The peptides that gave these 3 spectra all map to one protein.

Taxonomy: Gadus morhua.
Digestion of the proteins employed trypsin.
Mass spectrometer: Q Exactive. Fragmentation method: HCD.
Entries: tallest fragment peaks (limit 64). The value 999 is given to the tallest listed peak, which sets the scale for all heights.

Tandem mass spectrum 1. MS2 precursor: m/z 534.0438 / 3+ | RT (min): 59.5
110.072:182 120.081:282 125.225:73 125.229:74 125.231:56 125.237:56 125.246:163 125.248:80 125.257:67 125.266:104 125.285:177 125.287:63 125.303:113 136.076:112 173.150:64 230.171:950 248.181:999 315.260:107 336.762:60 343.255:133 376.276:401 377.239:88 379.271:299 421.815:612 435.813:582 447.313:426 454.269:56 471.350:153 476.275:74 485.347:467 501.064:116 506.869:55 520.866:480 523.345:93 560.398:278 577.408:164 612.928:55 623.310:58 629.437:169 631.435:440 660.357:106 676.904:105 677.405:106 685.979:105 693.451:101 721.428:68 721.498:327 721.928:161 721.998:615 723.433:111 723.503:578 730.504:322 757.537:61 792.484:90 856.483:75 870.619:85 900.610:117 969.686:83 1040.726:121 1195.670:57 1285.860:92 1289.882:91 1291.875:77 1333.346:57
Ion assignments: 230.171 whole tag, 315.260 a(1), 343.255 b(1), 376.276 y(1), 379.271 b(3)^2, 435.813 b(4)^2, 447.313 y(2), 485.347 b(5)^2, 520.866 b(6)^2, 560.398 y(3), 577.408 b(7)^2, 612.928 b(8)^2, 629.437 y(8)^2, 631.435 y(4), 730.504 y(5), 757.537 b(3), 870.619 b(4), 900.610 y(7), 969.686 b(5), 1040.726 b(6)
Assignment: (+229.16)-LK(+229.16)GIVALAK(+229.16)
ID confidence: confident, 99%

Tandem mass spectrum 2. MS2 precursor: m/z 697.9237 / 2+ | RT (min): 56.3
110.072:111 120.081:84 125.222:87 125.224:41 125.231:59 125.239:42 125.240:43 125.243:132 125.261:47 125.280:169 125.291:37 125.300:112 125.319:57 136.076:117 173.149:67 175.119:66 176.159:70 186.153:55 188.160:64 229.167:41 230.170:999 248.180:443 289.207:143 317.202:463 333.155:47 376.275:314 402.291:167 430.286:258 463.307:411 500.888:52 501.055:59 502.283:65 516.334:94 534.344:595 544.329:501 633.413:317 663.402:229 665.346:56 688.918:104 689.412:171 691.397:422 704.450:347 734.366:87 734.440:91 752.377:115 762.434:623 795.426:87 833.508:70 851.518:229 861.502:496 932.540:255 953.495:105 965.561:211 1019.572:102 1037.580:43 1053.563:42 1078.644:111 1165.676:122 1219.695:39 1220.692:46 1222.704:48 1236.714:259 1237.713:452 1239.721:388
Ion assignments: 120.081 Imm-F, 230.170 whole tag, 289.207 a(1), 317.202 b(1), 333.155 int NFA, 376.275 y(1), 402.291 a(2), 430.286 b(2), 463.307 y(2), 516.334 a(3), 534.344 y(3), 544.329 b(3), 633.413 y(4), 663.402 a(4), 688.918 p-H2O^2, 689.412 p-NH3^2, 691.397 b(4), 704.450 y(5), 734.440 a(5), 762.434 b(5), 833.508 y(6)-H2O, 851.518 y(6), 861.502 b(6), 932.540 b(7), 965.561 y(7), 1019.572 b(8), 1078.644 y(8)
Assignment: (+229.16)-SLNFAVASK(+229.16)
ID confidence: confident, 99%

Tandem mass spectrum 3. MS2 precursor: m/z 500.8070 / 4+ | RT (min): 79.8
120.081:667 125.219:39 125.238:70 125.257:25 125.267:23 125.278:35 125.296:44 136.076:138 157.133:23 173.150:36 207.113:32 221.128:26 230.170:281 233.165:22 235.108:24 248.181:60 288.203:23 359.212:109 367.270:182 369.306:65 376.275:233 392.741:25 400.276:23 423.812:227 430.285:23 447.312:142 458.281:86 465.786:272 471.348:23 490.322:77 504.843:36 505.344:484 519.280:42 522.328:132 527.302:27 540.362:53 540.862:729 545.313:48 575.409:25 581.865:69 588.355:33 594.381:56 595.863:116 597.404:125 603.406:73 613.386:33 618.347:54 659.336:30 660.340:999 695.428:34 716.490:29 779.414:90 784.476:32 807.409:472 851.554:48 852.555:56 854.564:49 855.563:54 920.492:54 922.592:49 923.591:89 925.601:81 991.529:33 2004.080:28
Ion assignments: 120.081 Imm-F, 136.076 Imm-Y, 207.113 int AY-CO, 230.170 whole tag, 235.108 int AY, 359.212 b(1), 367.270 y(2)^2, 376.275 y(1), 423.812 y(3)^2, 430.285 a(2), 458.281 b(2), 471.348 int LK(+229.16), 505.344 y(4)^2, 527.302 b(3)-H2O, 540.862 y(5)^2, 545.313 b(3), 597.404 y(6)^2, 660.340 b(4), 779.414 a(5), 807.409 b(5), 920.492 b(6), 991.529 b(7)
Assignment: (+229.16)-EVSDFLAYLK(+229.16)K(+229.16)
ID confidence: confident, 99%

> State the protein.
Protein disulfide-isomerase (pdia3, A0A8C5FBY0).

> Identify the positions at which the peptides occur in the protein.
LKGIVALAK (71-79), SLNFAVASK (293-301), EVSDFLAYLKK (469-479).

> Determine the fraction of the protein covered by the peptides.
Coverage = 29/499 residues = 6%.